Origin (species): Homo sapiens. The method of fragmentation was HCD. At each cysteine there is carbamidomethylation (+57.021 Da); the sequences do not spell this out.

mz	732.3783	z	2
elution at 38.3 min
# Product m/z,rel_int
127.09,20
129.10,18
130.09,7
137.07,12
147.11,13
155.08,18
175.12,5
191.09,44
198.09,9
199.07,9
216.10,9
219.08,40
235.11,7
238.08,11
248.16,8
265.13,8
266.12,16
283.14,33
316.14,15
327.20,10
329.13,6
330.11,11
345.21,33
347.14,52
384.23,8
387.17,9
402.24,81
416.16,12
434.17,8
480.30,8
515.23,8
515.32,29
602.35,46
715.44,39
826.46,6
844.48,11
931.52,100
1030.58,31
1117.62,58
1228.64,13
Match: M(ox)AQSVSELSLGPTK - 99%
Calculated monoisotopic mass: 1462.7337 Da
Mass error: +5.7 ppm
Share of listed intensity explained: 87%
From protein: Zinc finger FYVE domain-containing protein 1 (ZFYVE1, Q9HBF4)
Species: Homo sapiens
Annotated peaks: 129.10 = y1-H2O+, 130.09 = y1-NH3+, 147.11 = y1+, 155.08 = b2-CH4SO+, 191.09 = a2+, 198.09 = int. QS-H2O, 216.10 = int. QS, 219.08 = b2+, 248.16 = y2+, 283.14 = b3-CH4SO+, 327.20 = y3-H2O+, 329.13 = b3-H2O+, 330.11 = b3-NH3+, 345.21 = y3+, 347.14 = b3+, 384.23 = y4-H2O+, 402.24 = y4+, 416.16 = b4-H2O+, 434.17 = b4+, 515.23 = b5-H2O+, 515.32 = y5+, 602.35 = y6+, 715.44 = y7+, 826.46 = y8-H2O+, 844.48 = y8+, 931.52 = y9+, 1030.58 = y10+, 1117.62 = y11+, 1228.64 = y12-NH3+